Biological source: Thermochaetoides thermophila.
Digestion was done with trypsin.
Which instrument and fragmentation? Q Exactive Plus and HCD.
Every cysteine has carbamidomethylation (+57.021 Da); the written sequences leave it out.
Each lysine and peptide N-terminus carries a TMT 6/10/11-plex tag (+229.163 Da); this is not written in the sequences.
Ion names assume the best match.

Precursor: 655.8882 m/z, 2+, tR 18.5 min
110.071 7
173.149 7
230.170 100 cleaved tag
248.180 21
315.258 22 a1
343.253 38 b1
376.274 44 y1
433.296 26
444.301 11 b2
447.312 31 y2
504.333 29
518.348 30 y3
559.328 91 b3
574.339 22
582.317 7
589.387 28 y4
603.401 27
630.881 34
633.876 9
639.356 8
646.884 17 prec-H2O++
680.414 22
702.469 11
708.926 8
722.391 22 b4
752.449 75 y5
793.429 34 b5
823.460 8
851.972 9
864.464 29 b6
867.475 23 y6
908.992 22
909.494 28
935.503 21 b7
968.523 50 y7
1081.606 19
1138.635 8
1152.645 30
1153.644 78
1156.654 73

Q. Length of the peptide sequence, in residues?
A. Residue count: 8.

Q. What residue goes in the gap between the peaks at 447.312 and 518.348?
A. Spacing 71.036 -> alanine (A), residue mass 71.037.

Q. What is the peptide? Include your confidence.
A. LTDYAAAK [near certain]

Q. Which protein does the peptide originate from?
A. Short-chain dehydrogenase/reductase-like protein (CTHT_0004550, G0RXW7, Chaetomium thermophilum), residues 229 to 236.